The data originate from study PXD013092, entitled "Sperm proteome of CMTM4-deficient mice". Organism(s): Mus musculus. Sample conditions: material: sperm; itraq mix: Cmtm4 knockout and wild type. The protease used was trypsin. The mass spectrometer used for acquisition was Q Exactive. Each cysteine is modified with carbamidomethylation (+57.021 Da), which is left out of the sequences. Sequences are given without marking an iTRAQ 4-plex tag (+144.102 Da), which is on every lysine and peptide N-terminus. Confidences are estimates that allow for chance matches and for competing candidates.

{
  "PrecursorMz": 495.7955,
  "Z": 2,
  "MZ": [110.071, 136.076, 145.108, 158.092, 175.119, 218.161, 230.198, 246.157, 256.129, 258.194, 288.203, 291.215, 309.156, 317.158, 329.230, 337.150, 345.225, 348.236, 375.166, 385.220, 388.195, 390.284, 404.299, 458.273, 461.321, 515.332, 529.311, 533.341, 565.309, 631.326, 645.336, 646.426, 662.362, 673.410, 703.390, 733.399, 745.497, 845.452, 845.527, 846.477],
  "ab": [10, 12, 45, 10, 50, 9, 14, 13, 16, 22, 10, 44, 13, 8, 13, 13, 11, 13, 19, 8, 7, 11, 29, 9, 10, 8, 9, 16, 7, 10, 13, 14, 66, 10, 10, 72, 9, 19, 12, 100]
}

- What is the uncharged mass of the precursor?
  989.576 Da, the result of (m/z minus 1.00728) times 2.

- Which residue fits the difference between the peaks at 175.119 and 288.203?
  The gap equals 113.084 and corresponds to leucine or isoleucine (L/I), which has a residue mass of 113.084.

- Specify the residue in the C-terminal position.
  Arginine, written R.

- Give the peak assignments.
  136.076 is Imm-Y; 145.108 is cleaved tag; 158.092 is y1-NH3; 175.119 is y1; 230.198 is a1; 258.194 is b1; 288.203 is y2; 329.230 is b2; 375.166 is int(PYN); 385.220 is y3-NH3; 565.309 is y4; 645.336 is y5-NH3; 662.362 is y5; 703.390 is b5; 733.399 is y6

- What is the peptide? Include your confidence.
  1) LAPYNIR (prob. 99%)

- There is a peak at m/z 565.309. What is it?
  What appears at m/z 565.309 is y4, namely the last 4 residues (YNIR), charge 1+.

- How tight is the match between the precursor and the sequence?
  Against the calculated m/z of 495.7963, the error is -1.6 ppm.

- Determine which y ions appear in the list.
  y1, y2, y4, y5 and y6.